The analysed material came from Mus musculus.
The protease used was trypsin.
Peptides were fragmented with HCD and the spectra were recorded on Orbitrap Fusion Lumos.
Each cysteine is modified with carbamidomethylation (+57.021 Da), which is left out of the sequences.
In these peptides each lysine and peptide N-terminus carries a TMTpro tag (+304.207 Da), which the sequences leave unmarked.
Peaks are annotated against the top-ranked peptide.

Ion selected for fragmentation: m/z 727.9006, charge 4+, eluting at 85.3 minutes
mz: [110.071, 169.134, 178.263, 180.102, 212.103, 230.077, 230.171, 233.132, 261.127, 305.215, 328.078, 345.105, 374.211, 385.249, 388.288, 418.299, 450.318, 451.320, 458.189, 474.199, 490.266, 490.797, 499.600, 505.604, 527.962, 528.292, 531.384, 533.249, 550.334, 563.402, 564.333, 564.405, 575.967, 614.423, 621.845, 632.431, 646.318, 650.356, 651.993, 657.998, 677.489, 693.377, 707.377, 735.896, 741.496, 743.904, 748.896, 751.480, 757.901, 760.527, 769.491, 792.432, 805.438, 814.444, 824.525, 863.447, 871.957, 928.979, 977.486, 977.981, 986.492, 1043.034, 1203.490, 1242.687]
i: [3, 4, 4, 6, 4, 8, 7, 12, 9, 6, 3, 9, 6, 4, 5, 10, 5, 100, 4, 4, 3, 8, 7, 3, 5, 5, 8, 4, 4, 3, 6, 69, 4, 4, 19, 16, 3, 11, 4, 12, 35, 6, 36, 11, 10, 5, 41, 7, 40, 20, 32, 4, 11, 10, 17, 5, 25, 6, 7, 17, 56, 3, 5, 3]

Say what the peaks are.
110.071 (imm(H)), 212.103 (internal-PN), 230.077 (internal-DN), 233.132 (internal-IM[+15.9949]-CO), 261.127 (internal-IM[+15.9949]), 305.215 (tag ion), 345.105 (internal-DND), 374.211 (internal-IM[+15.9949]L), 385.249 (b4++), 418.299 (b1), 451.320 (y1), 458.189 (internal-LDND), 474.199 (internal-PNFN[+0.9840]), 490.797 (b6++), 531.384 (b2), 564.333 (b7++), 564.405 (y2), 614.423 (b3-H2O), 621.845 (b8++), 632.431 (b3), 650.356 (b9++), 677.489 (y3), 707.377 (b10++), 741.496 (a4), 748.896 (b11-H2O++), 751.480 (b4-H2O), 757.901 (b11++), 760.527 (y4-CH4SO), 769.491 (b4), 805.438 (y11++), 814.444 (b12++), 824.525 (y4), 863.447 (b13-NH3++), 871.957 (b13++), 928.979 (b14++), 977.486 (b15-H2O++), 977.981 (b15-NH3++), 986.492 (b15++), 1043.034 (b16++), 1242.687 (b8)

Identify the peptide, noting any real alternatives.
IITHPNFN[+0.9840]GNTLDNDIM[+15.9949]LIK
Conf.: confident
Alternative assignments: none

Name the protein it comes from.
Trypsin (P00761, Sus scrofa), residues 78 to 97.

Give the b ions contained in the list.
b1, b2, b3, b4, b6, b7, b8, b9, b10, b11, b12, b13, b14, b15 and b16.